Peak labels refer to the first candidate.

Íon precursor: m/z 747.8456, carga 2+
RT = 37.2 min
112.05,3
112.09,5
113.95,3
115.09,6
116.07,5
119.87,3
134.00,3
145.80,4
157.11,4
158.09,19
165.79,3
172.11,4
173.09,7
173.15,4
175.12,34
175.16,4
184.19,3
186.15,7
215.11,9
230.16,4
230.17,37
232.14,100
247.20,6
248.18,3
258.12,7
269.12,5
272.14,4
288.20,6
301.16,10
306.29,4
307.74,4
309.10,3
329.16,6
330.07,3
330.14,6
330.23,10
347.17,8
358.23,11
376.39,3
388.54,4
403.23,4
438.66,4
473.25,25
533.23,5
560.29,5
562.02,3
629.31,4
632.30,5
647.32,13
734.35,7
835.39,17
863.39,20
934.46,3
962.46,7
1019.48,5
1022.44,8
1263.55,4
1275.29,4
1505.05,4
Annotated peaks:
175.12 y1 +R
232.14 y2 +G
347.17 y3 +N(+0.98)
533.23 y5 +GE
632.30 y6 +V
1022.44 y10
358.23 b1 +(+229.16)-Q
473.25 b2 +D
560.29 b3 +S
647.32 b4 +S
734.35 b5 +S
863.39 b6 +E
962.46 b7 +V
1019.48 b8 +G
1263.55 b10 +EN(+0.98)
157.11 y1-H2O
158.09 y1-NH3
215.11 y2-NH3
329.16 y3-H2O
330.14 y3-NH3
629.31 b4-H2O
330.23 a1
835.39 a6
112.09 immonium R-NH3
230.17 whole tag
Likeliest peptide: (+229.16)-QDSSSEVGEN(+0.98)GR, high
Precursor error: -2.0 ppm; Explained intensity: 72%; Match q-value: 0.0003; Taxon: Homo sapiens; Neutral mass: 1493.677 Da; Residues the ladder does not order: none

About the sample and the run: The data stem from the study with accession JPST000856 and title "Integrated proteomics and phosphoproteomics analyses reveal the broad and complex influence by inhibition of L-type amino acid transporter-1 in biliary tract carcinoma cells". Biological source: Homo sapiens. Recorded for this sample: strain: KKU-055; material: biliary tract cancer cells; extract: whole proteome. The digestion used trypsin. Acquisition was done on Q Exactive.